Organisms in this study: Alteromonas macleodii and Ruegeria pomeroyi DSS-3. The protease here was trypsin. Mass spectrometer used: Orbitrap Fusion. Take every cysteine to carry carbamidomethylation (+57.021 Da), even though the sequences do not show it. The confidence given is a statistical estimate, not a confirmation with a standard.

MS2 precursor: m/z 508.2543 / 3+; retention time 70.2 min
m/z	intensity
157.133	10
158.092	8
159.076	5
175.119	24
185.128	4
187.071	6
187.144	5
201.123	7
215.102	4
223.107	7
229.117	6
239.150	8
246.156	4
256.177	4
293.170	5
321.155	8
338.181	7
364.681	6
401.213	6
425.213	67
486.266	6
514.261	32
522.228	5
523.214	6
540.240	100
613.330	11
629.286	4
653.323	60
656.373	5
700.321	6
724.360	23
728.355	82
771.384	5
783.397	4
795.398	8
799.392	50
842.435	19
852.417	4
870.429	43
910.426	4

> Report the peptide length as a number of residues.
Number of residues: 13.

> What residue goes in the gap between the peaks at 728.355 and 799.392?
Taking the difference yields 71.037, in agreement with alanine (A), residue mass 71.037.

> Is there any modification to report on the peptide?
No modifications to list.

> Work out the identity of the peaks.
175.119 is y1 +R, 338.181 is y2 +Y, 425.213 is y3 +S, 540.240 is y4 +D, 653.323 is y5 +L, 724.360 is y6 +A, 795.398 is y7 +A, 910.426 is y8 +D, 256.177 is b2 +VR, 514.261 is b4 +EE, 613.330 is b5 +V, 728.355 is b6 +D, 364.681 is b6^2, 799.392 is b7 +A, 870.429 is b8 +A, 158.092 is y1-NH3, 321.155 is y2-NH3, 522.228 is y4-H2O, 523.214 is y4-NH3, 239.150 is b2-NH3, 852.417 is b8-H2O, 486.266 is a4, 842.435 is a8, 157.133 is internal-AL-CO, 159.076 is internal-DA-CO, 185.128 is internal-AL, 187.071 is internal-DA, 201.123 is internal-EV-CO, 215.102 is internal-VD, 229.117 is internal-EV

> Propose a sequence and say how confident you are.
1) VREEVDAALDSYR	99%

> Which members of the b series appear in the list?
b2, b4, b5, b6, b7 and b8.